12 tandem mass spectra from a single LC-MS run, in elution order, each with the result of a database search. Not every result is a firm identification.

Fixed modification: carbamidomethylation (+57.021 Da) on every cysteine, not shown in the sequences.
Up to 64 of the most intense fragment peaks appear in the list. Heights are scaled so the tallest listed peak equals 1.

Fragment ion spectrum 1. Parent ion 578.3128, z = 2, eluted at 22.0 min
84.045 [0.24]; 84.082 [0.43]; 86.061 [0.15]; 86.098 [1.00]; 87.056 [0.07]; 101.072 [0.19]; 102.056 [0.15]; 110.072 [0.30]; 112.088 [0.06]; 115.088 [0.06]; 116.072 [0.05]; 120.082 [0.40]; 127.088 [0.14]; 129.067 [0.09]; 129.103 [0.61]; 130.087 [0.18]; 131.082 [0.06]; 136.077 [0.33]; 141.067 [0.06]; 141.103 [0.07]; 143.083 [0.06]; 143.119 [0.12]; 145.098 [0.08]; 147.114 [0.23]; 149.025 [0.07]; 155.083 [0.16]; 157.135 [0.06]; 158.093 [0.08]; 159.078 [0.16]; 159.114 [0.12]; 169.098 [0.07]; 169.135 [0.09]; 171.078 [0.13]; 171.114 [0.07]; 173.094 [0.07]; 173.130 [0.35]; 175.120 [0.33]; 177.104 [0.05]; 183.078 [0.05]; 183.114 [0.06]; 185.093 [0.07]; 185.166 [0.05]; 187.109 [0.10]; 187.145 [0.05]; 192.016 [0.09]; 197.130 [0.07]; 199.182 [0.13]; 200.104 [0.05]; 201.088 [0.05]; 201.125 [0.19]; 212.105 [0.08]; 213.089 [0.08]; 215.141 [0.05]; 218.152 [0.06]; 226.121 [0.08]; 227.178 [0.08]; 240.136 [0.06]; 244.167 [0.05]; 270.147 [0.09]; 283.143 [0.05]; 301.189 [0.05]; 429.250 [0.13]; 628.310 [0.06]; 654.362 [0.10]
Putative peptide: SLSVDPGAPNAK
Certainty: 0.90
Monoisotopic mass: 1154.5932 Da
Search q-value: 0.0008
Precursor neutral mass: 1154.611 Da
Identified fragments:
86.098,imm(L/I)
129.103,y1-H2O
84.082,imm(K-NH3)
173.130,a2
147.114,y1
201.125,b2
130.087,y1-NH3
429.250,y4
654.362,y7
270.147,b3-H2O
226.121,int. PGA
87.056,imm(N)
183.114,b2-H2O
218.152,y2
283.143,int. APN

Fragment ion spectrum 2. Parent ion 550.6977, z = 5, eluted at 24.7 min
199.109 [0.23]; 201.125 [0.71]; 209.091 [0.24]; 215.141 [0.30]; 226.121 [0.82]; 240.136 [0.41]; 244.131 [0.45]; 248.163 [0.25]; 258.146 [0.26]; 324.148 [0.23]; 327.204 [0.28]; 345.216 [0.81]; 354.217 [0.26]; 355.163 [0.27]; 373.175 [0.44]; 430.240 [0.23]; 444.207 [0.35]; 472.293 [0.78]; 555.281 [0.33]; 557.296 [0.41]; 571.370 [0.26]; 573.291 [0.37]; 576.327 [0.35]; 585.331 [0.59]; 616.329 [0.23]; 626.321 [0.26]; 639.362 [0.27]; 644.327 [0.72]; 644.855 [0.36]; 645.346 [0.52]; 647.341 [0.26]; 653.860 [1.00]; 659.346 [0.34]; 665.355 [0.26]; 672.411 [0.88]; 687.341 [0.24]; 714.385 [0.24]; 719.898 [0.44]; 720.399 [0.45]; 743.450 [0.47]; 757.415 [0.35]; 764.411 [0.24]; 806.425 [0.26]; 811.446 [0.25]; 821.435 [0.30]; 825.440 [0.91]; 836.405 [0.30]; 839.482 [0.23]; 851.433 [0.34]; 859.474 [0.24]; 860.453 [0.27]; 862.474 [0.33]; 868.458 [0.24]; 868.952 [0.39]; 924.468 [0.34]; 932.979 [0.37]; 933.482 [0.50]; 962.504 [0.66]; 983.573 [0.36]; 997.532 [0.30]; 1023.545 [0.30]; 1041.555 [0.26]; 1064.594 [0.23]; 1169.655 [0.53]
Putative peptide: SLDKEAIKEDNSIHWERPQKPTK
Certainty: 0.99
Monoisotopic mass: 2748.4195 Da
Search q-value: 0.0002
Precursor neutral mass: 2748.452 Da
Identified fragments:
653.860,y10²⁺
345.216,y3
644.327,b6
201.125,b2
585.331,y9²⁺
1169.655,y9
645.346,y10-NH3²⁺
933.482,y15²⁺ 13C
373.175,int. DKE
868.952,y14²⁺ 13C
932.979,y15²⁺
573.291,b5
644.855,y10-H2O²⁺
983.573,y8
576.327,y9-H2O²⁺
757.415,b7
924.468,y15-NH3²⁺
555.281,b5-H2O
997.532,b9-NH3
327.204,y3-H2O
355.163,int. DKE-H2O
626.321,b6-H2O
354.217,int. PQK
248.163,y2
868.458,y14²⁺

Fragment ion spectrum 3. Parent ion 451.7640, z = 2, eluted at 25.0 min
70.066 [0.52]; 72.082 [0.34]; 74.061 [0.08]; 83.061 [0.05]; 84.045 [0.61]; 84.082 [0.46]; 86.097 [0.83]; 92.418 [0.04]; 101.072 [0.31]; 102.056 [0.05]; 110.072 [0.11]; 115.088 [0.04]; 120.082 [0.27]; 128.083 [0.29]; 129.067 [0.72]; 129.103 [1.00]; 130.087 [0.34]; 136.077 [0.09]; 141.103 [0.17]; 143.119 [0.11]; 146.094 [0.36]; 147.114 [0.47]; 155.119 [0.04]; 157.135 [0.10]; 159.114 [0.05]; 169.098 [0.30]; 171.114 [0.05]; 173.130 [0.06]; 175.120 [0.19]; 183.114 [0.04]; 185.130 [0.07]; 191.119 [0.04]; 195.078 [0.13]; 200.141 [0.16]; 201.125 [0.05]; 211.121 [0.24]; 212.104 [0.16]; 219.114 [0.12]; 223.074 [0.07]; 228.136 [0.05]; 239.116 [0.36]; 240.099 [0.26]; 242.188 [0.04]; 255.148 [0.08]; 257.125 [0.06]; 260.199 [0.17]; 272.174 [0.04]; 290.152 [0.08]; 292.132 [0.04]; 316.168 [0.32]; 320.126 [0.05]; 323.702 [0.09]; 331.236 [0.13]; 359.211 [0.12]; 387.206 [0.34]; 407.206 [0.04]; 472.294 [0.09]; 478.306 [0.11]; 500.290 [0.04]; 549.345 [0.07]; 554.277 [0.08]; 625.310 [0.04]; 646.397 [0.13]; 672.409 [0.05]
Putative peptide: QQPAFALK
Certainty: 0.99
Monoisotopic mass: 901.5022 Da
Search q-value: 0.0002
Precursor neutral mass: 901.513 Da
Identified fragments:
129.103,y1-H2O
86.097,imm(L/I)
84.045,imm(Q-NH3)
70.066,imm(P)
147.114,y1
84.082,imm(K-NH3)
239.116,b2-H2O
387.206,int. PAFA
130.087,y1-NH3
316.168,int. PAF
101.072,a1
120.082,imm(F)
240.099,b2-NH3
260.199,y2
331.236,y3
646.397,y6
478.306,y4
323.702,y6²⁺
554.277,b5-H2O
290.152,int. AFA
549.345,y5
257.125,b2
500.290,int. PAFAL
625.310,b6-H2O
242.188,y2-H2O
407.206,b4-H2O

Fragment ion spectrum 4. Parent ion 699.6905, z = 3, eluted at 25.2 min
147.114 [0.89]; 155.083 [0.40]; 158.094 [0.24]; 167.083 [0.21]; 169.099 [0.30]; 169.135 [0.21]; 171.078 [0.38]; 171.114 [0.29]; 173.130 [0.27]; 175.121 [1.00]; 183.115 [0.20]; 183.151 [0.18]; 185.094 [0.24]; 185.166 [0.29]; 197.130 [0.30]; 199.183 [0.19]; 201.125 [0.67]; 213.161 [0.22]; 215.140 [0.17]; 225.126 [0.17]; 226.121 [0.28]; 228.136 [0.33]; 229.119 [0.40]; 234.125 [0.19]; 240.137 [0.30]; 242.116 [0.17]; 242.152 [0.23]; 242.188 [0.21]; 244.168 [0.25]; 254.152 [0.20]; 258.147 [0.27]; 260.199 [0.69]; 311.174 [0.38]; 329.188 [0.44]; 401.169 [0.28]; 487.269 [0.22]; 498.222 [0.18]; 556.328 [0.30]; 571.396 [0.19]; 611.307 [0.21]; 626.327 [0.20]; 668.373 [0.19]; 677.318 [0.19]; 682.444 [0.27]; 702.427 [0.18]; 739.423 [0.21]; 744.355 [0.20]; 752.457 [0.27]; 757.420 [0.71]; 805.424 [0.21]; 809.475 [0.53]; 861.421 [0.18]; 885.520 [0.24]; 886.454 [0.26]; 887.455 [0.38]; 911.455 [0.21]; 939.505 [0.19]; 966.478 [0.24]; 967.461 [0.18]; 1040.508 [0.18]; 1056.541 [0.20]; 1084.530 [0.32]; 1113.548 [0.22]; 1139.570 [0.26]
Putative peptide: NFASRPYTFHAHGVTYTK
Certainty: 0.60
Precursor neutral mass: 2096.050 Da
Identified fragments:
147.114,y1
1084.530,b9
805.424,y7
234.125,a2
668.373,y6
967.461,b17-NH3²⁺

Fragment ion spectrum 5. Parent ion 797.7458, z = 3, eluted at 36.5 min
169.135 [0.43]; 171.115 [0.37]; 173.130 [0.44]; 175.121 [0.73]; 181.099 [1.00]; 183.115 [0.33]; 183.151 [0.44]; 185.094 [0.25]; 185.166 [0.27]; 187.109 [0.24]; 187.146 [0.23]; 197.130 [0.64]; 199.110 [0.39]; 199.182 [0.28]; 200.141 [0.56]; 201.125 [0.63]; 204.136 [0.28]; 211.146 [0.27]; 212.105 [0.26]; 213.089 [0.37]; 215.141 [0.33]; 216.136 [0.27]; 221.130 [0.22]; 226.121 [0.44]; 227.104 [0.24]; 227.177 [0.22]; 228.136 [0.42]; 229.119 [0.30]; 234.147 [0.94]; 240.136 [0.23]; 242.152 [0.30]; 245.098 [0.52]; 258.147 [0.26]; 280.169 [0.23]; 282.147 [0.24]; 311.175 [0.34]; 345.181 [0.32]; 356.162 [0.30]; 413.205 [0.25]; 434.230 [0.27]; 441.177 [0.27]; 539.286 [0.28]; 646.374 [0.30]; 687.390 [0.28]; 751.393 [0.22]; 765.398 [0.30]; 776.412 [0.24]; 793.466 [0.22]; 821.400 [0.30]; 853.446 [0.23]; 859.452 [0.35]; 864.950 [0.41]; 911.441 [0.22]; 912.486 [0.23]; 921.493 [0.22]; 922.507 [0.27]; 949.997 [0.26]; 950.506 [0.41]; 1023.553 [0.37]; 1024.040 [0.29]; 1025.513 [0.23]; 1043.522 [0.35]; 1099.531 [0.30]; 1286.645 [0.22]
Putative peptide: M[+15.9949]PTFGLSLLESRPSGPEAAAESK
Certainty: 0.90
Monoisotopic mass: 2390.1788 Da
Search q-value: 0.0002
Source protein: Periaxin (Prx, A6J9D2)
Protein positions: 393-415
Precursor neutral mass: 2390.216 Da
Identified fragments:
181.099,b2-CH4SO
234.147,y2
245.098,b2
864.950,y17²⁺
950.506,y19²⁺ 13C
345.181,y3-H2O
434.230,y4
216.136,y2-H2O
949.997,y19²⁺
282.147,b3-CH4SO
776.412,precursor-CH4SO³⁺
912.486,y18-H2O²⁺
1286.645,y13
921.493,y18²⁺

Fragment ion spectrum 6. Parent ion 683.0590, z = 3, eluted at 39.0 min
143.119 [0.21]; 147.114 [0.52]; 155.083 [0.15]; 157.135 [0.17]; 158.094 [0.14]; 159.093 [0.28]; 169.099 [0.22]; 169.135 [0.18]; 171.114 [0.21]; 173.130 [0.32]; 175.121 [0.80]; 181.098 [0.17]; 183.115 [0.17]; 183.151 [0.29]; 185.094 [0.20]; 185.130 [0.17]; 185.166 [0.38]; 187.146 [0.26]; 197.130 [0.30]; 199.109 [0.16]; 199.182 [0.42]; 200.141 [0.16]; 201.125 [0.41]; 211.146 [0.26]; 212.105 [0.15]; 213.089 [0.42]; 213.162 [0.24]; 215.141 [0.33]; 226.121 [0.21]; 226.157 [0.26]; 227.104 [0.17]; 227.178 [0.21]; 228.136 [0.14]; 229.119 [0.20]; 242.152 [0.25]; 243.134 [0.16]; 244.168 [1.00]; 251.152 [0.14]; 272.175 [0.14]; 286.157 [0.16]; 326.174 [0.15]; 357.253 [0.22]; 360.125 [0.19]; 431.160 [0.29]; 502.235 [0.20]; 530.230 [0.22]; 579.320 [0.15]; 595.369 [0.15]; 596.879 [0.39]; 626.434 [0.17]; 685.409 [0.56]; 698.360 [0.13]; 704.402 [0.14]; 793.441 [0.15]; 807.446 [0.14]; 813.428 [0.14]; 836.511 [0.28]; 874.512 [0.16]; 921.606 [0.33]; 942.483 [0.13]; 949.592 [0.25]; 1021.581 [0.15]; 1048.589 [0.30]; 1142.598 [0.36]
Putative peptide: IPDM[+15.9949]AVPDVRLPELQLPK
Certainty: 0.90
Monoisotopic mass: 2046.1183 Da
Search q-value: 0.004
Source protein: Periaxin (Prx, Q63425)
Protein positions: 601-618
Precursor neutral mass: 2046.155 Da
Identified fragments:
244.168,y2
147.114,y1
596.879,y10²⁺
183.151,a2
211.146,b2
226.157,y2-H2O
357.253,y3
326.174,b3
579.320,b6-CH4SO

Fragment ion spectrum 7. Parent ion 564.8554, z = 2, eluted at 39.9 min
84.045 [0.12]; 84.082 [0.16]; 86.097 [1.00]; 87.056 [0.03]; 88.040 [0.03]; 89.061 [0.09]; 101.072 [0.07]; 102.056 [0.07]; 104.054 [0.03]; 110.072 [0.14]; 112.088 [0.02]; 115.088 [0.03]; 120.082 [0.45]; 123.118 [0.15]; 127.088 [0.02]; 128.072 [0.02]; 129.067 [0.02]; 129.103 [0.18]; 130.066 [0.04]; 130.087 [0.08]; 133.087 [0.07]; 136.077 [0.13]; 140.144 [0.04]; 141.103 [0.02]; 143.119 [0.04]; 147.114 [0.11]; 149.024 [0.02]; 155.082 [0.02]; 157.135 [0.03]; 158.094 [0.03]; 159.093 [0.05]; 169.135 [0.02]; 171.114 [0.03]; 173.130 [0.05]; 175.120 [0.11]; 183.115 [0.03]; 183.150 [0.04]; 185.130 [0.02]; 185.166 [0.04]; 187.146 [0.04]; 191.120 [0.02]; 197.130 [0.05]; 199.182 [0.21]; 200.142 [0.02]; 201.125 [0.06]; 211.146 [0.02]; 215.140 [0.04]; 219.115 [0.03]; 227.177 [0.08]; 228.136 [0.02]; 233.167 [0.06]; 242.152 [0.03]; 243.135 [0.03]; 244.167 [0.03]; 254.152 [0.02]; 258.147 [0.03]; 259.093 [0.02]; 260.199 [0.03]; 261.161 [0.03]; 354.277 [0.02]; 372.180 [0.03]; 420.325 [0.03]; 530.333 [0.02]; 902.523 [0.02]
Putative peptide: LLASLEELIK
Certainty: 0.90
Monoisotopic mass: 1127.6802 Da
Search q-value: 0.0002
Precursor neutral mass: 1127.696 Da
Identified fragments:
86.097,imm(L/I)
199.182,a2
129.103,y1-H2O
84.082,imm(K-NH3)
84.045,imm(E-H2O)
147.114,y1
227.177,b2
130.087,y1-NH3
102.056,imm(E)
260.199,y2
902.523,y8

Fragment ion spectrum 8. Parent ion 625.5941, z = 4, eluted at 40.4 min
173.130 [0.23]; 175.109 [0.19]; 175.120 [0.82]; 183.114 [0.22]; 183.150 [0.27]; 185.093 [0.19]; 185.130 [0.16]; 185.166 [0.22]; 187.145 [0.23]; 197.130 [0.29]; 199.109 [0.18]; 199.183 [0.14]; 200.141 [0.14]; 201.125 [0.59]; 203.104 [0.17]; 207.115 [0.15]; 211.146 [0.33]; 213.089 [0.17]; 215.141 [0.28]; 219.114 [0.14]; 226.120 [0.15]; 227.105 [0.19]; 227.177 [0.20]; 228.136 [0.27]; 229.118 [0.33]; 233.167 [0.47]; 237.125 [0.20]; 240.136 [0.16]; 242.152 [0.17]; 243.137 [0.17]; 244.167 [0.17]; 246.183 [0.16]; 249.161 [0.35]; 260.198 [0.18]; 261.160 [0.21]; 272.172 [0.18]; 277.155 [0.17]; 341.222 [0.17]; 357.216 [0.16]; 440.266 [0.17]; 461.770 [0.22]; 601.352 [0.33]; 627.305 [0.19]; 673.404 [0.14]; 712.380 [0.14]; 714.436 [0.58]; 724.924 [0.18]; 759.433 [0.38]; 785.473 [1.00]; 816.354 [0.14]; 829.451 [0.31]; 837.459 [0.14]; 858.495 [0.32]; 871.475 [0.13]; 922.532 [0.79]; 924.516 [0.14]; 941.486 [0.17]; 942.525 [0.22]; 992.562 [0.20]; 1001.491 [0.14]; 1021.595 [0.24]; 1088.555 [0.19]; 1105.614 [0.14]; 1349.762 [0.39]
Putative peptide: TTYLNSFSHVGTGIVHAINNVVR
Certainty: 0.90
Monoisotopic mass: 2498.3030 Da
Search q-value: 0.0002
Source protein: Collagen alpha-2(VI) chain (Col6a2, A6JKC0)
Protein positions: 916-938
Precursor neutral mass: 2498.347 Da
Identified fragments:
785.473,y7
175.120,y1
922.532,y8
714.436,y6
1349.762,y13
601.352,y5
1021.595,y9
461.770,y8²⁺
175.109,a2
185.093,b2-H2O
724.924,y14²⁺
203.104,b2
941.486,b18-NH3²⁺

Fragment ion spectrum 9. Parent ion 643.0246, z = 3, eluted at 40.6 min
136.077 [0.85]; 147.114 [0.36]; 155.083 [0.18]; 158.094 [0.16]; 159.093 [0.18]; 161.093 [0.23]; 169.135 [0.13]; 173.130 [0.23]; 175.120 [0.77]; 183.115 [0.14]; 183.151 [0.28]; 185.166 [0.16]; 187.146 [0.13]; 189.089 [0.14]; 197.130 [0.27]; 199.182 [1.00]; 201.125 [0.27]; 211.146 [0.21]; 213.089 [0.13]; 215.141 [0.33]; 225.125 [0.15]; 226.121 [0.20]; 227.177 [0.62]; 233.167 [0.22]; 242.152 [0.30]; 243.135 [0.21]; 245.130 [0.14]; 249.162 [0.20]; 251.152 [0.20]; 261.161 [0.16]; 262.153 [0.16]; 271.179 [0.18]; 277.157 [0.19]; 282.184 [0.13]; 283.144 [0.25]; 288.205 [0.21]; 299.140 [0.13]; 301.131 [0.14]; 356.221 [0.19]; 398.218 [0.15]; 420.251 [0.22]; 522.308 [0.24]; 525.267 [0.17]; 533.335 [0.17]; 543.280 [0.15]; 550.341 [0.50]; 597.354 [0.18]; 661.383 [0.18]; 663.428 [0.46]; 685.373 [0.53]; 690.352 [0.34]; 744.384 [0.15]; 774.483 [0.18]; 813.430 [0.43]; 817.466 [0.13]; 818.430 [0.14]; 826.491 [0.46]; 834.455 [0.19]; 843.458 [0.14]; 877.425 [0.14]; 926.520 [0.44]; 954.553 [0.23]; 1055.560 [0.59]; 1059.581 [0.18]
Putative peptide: TSQFLHYYLIQLSSVK
Certainty: 0.90
Monoisotopic mass: 1926.0251 Da
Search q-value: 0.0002
Source protein: Retinoic acid receptor responder (Tazarotene induced) 1 (Rarres1, Q58NB7)
Protein positions: 197-212
Precursor neutral mass: 1926.052 Da
Identified fragments:
136.077,imm(Y)
147.114,y1
161.093,a2
420.251,y4
661.383,y6
774.483,y7
533.335,y5
189.089,b2
877.425,b7
299.140,b3-H2O
Looks chimeric with: ADDKLFPGQQYLYVLR (3+), giving y1 175.120, y2 288.205, b5 543.280, y4 550.341, y5 663.428, b6 690.352, y6 826.491, y7 954.553

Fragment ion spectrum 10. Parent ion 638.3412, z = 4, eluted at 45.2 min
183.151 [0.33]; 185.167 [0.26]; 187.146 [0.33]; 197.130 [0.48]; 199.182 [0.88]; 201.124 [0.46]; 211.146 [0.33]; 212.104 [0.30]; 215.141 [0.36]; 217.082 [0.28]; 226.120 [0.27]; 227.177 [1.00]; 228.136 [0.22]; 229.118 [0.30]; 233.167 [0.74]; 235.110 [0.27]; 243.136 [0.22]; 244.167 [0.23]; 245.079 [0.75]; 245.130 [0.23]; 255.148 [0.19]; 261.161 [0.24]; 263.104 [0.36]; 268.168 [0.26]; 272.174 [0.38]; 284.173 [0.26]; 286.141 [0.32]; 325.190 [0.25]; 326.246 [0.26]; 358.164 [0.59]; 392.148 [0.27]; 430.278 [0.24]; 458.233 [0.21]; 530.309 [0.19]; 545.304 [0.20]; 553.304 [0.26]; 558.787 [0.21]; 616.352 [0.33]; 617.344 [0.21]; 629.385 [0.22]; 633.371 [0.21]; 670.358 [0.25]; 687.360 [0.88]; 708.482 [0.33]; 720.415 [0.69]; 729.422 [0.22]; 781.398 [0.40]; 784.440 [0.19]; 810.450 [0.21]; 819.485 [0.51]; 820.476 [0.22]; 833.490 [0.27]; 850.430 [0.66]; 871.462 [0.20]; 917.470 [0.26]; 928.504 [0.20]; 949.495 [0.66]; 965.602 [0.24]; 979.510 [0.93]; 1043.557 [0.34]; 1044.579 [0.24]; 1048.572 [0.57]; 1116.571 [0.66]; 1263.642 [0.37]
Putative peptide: LFDELVVDKDLFHCVSFTIPR
Certainty: 0.90
Monoisotopic mass: 2549.2988 Da
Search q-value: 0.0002
Precursor neutral mass: 2549.336 Da
Identified fragments:
979.510,y8
233.167,a2
720.415,y6
1116.571,y9
358.164,int. DEL
819.485,y7
272.174,y2
1263.642,y10
616.352,y5-NH3
392.148,int. FDE
917.470,y15²⁺
261.161,b2
558.787,y9²⁺
633.371,y5
255.148,y2-NH3

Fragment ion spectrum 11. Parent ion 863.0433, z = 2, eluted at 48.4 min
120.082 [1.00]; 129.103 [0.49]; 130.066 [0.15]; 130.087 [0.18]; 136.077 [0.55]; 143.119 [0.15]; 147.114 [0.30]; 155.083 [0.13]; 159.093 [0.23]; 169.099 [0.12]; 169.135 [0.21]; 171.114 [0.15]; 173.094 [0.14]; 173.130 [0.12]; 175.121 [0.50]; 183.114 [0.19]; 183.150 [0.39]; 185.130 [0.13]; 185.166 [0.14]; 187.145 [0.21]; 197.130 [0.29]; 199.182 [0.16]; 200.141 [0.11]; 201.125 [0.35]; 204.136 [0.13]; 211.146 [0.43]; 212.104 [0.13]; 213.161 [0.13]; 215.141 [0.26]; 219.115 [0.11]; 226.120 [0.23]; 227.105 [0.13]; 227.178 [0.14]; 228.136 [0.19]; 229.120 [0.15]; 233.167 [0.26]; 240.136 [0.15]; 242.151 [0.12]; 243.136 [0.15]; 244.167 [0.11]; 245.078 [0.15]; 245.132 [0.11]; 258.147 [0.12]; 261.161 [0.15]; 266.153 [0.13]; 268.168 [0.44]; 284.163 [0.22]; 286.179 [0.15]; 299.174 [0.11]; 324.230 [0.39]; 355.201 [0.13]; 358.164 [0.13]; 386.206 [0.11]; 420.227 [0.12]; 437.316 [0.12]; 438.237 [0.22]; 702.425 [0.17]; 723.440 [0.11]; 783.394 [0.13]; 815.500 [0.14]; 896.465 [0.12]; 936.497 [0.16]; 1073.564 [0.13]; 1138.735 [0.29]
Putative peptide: ATISTLPLLISAGAVLGK
Certainty: 0.90
Monoisotopic mass: 1724.0448 Da
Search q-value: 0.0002
Source protein: Blood group Rh(D) polypeptide (Rhd, O88298)
Protein positions: 119-136
Precursor neutral mass: 1724.072 Da
Identified fragments:
129.103,y1-H2O
268.168,b3-H2O
147.114,y1
1138.735,y12
130.087,y1-NH3
702.425,y8
286.179,b3
173.094,b2
815.500,y9
355.201,b4-H2O
155.083,b2-H2O
204.136,y2

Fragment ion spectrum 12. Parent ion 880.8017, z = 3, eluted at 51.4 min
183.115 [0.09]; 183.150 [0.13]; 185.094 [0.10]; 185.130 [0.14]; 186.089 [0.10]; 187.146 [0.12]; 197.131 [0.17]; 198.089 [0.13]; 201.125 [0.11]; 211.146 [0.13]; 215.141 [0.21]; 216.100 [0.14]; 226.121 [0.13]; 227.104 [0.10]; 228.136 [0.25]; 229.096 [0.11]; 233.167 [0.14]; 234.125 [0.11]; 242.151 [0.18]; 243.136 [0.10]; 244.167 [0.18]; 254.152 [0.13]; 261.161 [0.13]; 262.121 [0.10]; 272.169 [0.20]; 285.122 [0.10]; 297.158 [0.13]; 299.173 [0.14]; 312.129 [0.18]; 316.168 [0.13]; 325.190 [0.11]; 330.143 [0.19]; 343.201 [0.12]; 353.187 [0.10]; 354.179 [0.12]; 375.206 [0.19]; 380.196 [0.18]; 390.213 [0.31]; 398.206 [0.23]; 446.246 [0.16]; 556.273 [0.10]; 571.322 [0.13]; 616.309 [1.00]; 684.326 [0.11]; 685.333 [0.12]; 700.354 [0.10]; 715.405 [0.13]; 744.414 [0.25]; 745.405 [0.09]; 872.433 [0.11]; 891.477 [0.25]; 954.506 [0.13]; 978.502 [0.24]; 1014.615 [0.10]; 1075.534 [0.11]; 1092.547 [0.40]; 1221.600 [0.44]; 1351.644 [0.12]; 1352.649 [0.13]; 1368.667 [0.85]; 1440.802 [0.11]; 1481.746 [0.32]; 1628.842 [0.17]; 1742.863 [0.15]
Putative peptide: GGNTLTGLALNFIFENSFKPEAGSR
Certainty: 0.99
Monoisotopic mass: 2639.3344 Da
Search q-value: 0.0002
Precursor neutral mass: 2639.383 Da
Identified fragments:
616.309,y6
1368.667,y12
1221.600,y11
1092.547,y10
1481.746,y13
390.213,y4
744.414,y7
228.136,int. LN
891.477,y8
978.502,y9
215.141,int. TL
330.143,b4
375.206,int. LNF
242.151,int. GLA
312.129,b4-H2O
197.131,int. TL-H2O
1628.842,y14
446.246,y8²⁺
1742.863,y15
216.100,int. NT
299.173,int. ALN
233.167,int. FI-CO
185.130,int. LA
261.161,int. FI
1352.649,y12-NH3 13C
198.089,int. NT-H2O
343.201,int. TGLA
187.146,int. TL-CO
1351.644,y12-NH3
234.125,int. NF-CO
1075.534,y10-NH3
229.096,b3
262.121,int. NF
227.104,int. PE

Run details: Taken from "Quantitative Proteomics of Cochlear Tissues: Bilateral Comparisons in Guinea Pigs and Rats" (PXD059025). The study's record names Rattus norvegicus and Cavia porcellus. Sample details: run type: fraction series; material: cochlea (whole tissue); health: healthy; extract: SDS-PAGE in-gel trypsin digest; fraction: gel slice 2. The protein sample was treated with trypsin for digestion. Peptides were fragmented with HCD and the spectra were recorded on Q Exactive.